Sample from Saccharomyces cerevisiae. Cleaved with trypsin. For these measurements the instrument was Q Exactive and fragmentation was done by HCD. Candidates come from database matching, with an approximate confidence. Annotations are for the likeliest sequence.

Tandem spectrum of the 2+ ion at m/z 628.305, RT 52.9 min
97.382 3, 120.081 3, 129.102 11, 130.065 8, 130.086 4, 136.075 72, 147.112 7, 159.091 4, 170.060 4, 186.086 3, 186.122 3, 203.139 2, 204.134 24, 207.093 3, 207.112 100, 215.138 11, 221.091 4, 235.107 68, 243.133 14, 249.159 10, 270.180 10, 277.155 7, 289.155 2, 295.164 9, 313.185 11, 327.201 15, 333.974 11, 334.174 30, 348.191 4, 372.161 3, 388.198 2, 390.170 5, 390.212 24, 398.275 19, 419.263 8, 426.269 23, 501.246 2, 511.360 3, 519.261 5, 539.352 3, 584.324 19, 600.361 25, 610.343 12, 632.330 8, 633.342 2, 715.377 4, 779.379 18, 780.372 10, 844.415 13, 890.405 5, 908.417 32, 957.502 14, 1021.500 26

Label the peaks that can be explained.
147.112  y1 +K
204.134  y2 +G
390.212  y3 +W
779.379  y6 +M[Oxidation]LE
908.417  y7 +E
1021.500  y8 +L
235.107  b2 +AY
348.191  b3 +L
129.102  y1-18
130.086  y1-17
186.122  y2-18
501.246  y4-18
715.377  y6-64
844.415  y7-64
890.405  y7-18
957.502  y8-64
207.112  a2
215.138  internal LE-28
243.133  internal LE
249.159  internal YL-28
277.155  internal YL
390.170  internal LEM[Oxidation]
136.075  imm. Y
159.091  imm. W

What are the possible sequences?
AYLEM[Oxidation]LEWGK (99%)

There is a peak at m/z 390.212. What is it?
Peak m/z 390.212 -> y3: the last 3 residues (WGK), charge 1+.